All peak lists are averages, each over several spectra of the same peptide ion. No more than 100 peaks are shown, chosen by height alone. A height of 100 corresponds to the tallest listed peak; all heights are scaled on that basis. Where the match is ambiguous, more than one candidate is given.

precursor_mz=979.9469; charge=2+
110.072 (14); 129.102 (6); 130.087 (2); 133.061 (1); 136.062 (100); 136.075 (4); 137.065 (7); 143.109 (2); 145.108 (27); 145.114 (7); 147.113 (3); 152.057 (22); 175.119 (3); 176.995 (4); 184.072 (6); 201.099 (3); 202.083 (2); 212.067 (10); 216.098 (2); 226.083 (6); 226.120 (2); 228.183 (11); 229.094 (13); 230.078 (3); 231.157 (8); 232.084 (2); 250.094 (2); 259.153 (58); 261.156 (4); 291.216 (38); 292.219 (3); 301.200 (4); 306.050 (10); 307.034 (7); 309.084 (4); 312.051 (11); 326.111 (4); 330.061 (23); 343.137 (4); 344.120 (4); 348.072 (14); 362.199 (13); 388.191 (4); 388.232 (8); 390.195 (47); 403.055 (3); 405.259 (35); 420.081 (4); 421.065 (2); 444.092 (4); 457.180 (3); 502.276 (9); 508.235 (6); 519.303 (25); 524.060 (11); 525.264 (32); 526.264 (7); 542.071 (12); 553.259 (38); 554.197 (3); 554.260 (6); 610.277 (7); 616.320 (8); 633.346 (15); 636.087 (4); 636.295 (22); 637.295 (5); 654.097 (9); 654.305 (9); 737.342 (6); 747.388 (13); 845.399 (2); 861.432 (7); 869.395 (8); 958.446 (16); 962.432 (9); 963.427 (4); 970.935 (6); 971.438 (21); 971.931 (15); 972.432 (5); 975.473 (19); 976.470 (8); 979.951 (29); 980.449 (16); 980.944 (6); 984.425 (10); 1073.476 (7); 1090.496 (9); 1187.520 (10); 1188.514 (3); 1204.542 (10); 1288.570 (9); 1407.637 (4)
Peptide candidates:
* (+144.10)-NMYTTNDNNNNNNK(+144.10) (secure, 99%)
Calculated monoisotopic mass: 1957.8792 Da
Residues the ladder does not order: none
Assigned peaks:
  291.216 y1 +K(+144.10)
  405.259 y2 +N
  519.303 y3 +N
  633.346 y4 +N
  747.388 y5 +N
  861.432 y6 +N
  975.473 y7 +N
  1090.496 y8 +D
  1204.542 y9 +N
  259.153 b1 +(+144.10)-N
  390.195 b2 +M
  553.259 b3 +Y
  654.305 b4 +T
  869.395 b6 +TN
  984.425 b7 +D
  388.232 y2-NH3
  502.276 y3-NH3
  616.320 y4-NH3
  958.446 y7-NH3
  1073.476 y8-NH3
  1187.520 y9-NH3
  1288.570 y10-NH3
  636.295 b4-H2O
  737.342 b5-H2O
  231.157 a1
  362.199 a2
  525.264 a3
  970.935 parent-H2O²⁺
  971.438 parent-NH3²⁺
  979.951 parent²⁺
  201.099 int. NN-CO
  202.083 int. ND-CO
  216.098 int. TN
  229.094 int. NN
  230.078 int. ND
  343.137 int. NNN
  344.120 int. NDN
  457.180 int. NNNN
  136.075 imm Y
  145.108 cleaved tag
  292.219 y1 iso1
  526.264 a3 iso1
  554.260 b3 iso1
  637.295 b4-H2O iso1
  971.931 parent-NH3²⁺ iso1
  972.432 parent-NH3²⁺ iso2
  976.470 y7 iso1
  980.449 parent²⁺ iso1
  980.944 parent²⁺ iso2
  1188.514 y9-NH3 iso1

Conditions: Sample organism: Plasmodium falciparum. Frag. method: HCD.